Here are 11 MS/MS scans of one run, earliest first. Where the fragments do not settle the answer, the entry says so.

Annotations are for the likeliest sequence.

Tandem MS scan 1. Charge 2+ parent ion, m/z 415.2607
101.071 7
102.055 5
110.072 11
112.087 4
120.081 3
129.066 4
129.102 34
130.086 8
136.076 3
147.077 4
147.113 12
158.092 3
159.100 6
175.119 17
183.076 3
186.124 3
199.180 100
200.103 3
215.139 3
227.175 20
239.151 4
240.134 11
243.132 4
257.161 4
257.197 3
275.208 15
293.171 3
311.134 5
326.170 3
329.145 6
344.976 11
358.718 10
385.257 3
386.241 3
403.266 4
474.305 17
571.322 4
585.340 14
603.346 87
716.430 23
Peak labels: y1 = 147.11, y2 = 275.21, y3 = 403.27, y4 = 474.31, y5 = 603.35, y6 = 716.43, y6++ = 358.72, b2 = 227.18, y1-H2O = 129.10, y1-NH3 = 130.09, y2-H2O = 257.20, y3-H2O = 385.26, y3-NH3 = 386.24, y5-H2O = 585.34, y5-H2O++ = 293.17, a2 = 199.18, internal AQ = 200.10, internal IE-CO = 215.14, internal IE = 243.13, internal QK = 257.16, internal EAQ-H2O = 311.13, internal EAQ = 329.15, immonium Q = 101.07, immonium E = 102.06
Rank 1: LIEAQKK 0.98
Formula: C37H68N10O11
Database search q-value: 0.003

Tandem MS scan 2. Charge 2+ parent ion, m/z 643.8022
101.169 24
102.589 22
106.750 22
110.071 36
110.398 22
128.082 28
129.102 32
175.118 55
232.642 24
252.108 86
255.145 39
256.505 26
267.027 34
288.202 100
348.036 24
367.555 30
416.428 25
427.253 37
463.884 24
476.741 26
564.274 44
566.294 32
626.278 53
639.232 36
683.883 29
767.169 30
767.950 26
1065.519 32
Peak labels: no assignments
Rank 1: no peptide assigned

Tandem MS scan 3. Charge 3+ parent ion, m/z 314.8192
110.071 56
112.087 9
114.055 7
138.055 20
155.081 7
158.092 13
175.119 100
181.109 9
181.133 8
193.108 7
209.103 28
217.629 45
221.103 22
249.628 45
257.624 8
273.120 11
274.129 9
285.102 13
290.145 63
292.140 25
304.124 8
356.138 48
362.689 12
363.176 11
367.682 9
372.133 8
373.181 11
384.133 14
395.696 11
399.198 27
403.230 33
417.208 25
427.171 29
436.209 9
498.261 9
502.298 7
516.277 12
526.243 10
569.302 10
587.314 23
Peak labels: y1 = 175.12, y2 = 290.15, y7++ = 436.21, b2 = 209.10, y1-NH3 = 158.09, y2-NH3 = 273.12, a2 = 181.11, immonium H = 110.07, immonium R-NH3 = 112.09
Rank 1: AHSPPYDR 0.70

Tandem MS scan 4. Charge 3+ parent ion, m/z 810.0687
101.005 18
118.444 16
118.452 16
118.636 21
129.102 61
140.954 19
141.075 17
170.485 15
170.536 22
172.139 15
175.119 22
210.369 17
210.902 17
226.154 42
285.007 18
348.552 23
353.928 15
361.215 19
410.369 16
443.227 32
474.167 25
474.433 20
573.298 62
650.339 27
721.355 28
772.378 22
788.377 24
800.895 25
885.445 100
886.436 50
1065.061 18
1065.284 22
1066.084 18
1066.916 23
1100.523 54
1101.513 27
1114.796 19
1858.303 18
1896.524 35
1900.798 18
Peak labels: no assignments
Rank 1: not identified

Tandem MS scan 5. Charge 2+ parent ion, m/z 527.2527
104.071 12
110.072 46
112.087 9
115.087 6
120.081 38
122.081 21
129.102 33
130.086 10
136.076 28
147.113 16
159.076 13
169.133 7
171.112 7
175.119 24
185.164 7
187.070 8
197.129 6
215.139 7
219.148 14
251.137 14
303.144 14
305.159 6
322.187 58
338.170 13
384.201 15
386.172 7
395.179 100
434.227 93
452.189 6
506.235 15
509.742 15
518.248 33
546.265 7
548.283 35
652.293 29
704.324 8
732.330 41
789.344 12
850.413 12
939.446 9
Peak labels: no assignments
Rank 1: no confident match

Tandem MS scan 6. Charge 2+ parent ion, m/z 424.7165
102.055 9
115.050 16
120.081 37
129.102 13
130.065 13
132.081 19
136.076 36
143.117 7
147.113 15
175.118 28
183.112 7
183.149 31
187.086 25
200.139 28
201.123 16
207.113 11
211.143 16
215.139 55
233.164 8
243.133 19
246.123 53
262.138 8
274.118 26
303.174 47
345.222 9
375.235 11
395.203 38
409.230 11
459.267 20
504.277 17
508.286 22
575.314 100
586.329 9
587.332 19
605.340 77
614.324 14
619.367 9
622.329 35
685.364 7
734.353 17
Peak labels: y1 = 175.12, y3 = 375.24, y4 = 504.28, y5 = 575.31, b2 = 274.12, a2 = 246.12, immonium E = 102.06
Rank 1: SWAEISR 0.65

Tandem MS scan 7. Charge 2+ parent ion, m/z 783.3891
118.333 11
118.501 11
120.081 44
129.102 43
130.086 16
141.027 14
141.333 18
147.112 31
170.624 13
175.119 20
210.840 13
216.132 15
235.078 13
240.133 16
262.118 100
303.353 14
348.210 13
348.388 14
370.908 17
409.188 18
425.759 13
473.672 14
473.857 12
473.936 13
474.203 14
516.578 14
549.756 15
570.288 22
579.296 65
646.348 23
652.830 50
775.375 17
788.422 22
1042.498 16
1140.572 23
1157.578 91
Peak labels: y1 = 147.11, y6 = 646.35, y8 = 788.42, y12 = 1157.58, y12++ = 579.30, y13++ = 652.83, b2 = 262.12, b3 = 409.19, y1-H2O = 129.10, y1-NH3 = 130.09, y12-H2O++ = 570.29, immonium F = 120.08
Rank 1: FNFPNGTAAAGDQKK 0.90
Formula: C69H104N20O22
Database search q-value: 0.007

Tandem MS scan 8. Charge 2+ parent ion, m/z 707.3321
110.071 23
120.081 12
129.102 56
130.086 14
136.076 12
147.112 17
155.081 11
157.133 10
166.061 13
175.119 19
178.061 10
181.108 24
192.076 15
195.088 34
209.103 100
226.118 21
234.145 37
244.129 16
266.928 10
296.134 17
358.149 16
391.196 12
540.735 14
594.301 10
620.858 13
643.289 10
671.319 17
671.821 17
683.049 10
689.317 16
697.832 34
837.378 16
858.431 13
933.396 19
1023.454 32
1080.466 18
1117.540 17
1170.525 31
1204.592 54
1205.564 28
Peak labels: y1 = 175.12, y4 = 594.30, y6 = 837.38, y7 = 1023.45, y8 = 1170.53, b2 = 244.13, b3 = 391.20, b2-H2O = 226.12, immonium F = 120.08, immonium Y = 136.08
Rank 1: DKFWNEYQQR 0.85
Formula: C64H88N18O19
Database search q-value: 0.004

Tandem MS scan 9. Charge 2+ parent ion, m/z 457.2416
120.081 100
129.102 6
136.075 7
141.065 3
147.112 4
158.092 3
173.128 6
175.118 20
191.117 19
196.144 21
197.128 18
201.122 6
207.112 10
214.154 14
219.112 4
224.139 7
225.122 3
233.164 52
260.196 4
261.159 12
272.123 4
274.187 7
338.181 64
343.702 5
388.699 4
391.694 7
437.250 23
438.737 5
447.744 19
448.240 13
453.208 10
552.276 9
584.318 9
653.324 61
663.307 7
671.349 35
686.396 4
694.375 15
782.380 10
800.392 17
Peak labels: y1 = 175.12, y2 = 338.18, y3 = 453.21, y4 = 552.28, y5 = 653.32, y6 = 800.39, b2 = 261.16, y1-NH3 = 158.09, y6-H2O = 782.38, y6-H2O++ = 391.69, a2 = 233.16, prec-H2O++ = 448.24, internal TV-CO = 173.13, internal TV = 201.12, immonium F = 120.08, immonium Y = 136.08
Rank 1: LFTVDYR 0.98
Formula: C43H64N10O12
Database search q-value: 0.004

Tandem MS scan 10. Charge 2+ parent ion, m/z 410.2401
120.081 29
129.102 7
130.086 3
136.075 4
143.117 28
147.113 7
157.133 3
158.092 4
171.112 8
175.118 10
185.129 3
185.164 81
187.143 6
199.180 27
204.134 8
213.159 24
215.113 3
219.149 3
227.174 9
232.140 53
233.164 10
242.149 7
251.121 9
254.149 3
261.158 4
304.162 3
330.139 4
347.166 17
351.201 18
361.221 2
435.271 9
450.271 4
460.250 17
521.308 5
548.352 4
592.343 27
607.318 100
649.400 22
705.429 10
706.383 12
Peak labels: y1 = 175.12, y2 = 232.14, y3 = 347.17, y4 = 460.25, y5 = 607.32, y5++ = 304.16, y6 = 706.38, b2 = 213.16, y1-NH3 = 158.09, y2-NH3 = 215.11, y3-NH3 = 330.14, a2 = 185.16, internal FL-CO = 233.16, internal FL = 261.16, immonium F = 120.08
Rank 1: LVFLDGR 0.98
Formula: C38H62N10O10
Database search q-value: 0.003
Further peaks fit a co-eluting peptide: ILAAVFGK, charge 2, m/z 409.76; its peaks: y1 = 147.11, y2 = 204.13, b2 = 227.17, y3 = 351.20, y4 = 450.27, y5 = 521.31, y6 = 592.34, y7 = 705.43

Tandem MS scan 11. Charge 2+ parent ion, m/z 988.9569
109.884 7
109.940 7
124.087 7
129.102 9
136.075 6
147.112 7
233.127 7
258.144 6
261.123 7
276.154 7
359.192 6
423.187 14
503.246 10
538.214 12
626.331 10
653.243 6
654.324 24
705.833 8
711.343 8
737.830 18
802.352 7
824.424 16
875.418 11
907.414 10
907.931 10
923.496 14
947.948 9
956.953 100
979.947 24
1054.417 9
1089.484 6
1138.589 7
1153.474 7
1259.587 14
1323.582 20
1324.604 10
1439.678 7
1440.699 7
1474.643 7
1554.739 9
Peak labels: no assignments
Rank 1: no peptide assigned

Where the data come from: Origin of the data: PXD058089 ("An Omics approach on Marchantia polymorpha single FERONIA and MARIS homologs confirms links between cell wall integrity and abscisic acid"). The sample comes from Marchantia polymorpha. Thalli with rhizoids ground, urea/DTT extraction, chloroform-methanol precipitation, trypsin digest; pooled library SCX StageTip fractionation; EASY-nLC 1200 C18 nanoLC, Q Exactive Plus, data-dependent Top15 HCD. Experimental condition: run type: fraction series; material: thallus with rhizoids; pooled conditions: Tak-1, Tak-2, Mpfer-1, Mpmri-1; extract: strong cation exchange fractionation; fraction: SCX fraction 8. The protease here was trypsin. The fragmentation method was HCD, and the measurements were made on Q Exactive Plus.